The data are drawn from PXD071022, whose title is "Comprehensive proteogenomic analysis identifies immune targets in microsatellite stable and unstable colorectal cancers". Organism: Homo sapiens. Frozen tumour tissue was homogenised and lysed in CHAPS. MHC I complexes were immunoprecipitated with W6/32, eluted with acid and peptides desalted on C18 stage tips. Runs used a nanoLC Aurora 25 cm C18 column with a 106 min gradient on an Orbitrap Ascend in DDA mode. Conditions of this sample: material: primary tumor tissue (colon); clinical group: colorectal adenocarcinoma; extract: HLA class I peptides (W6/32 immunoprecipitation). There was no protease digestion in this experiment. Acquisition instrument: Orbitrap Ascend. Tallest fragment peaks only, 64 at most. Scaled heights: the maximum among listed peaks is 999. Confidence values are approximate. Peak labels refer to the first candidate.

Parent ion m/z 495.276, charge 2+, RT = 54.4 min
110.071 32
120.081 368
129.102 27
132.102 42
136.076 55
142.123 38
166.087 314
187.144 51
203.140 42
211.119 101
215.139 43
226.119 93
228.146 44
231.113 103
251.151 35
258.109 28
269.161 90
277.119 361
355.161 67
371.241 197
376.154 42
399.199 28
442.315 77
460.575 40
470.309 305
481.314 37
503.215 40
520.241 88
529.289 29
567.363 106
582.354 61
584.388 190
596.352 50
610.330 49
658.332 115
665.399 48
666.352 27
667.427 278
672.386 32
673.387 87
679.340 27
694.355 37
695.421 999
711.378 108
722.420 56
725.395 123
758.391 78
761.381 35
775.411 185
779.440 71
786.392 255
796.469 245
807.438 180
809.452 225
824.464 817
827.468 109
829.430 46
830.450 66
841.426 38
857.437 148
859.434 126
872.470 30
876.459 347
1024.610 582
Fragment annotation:
166.087 → y1
520.241 → y4
775.411 → y6
876.459 → y7
215.139 → b2
371.241 → b3
470.309 → b4
567.363 → b5
695.421 → b6
824.464 → b7
277.119 → y2-H2O
503.215 → y4-NH3
758.391 → y6-NH3
859.434 → y7-NH3
807.438 → b7-NH3
187.144 → a2
442.315 → a4
667.427 → a6
796.469 → a7
226.119 → int PQ
258.109 → int QE
355.161 → int PQE
120.081 → immonium F
Best candidate: ITRVPQEF
Match confidence: secure, 99%
PTMs: none
Elemental formula: C45H72N12O13
Calculated mass: 988.5342 Da
Explained intensity: 61%
Bond coverage: 7 of 7
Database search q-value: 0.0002
Species: Homo sapiens
Stretches of unproven order: none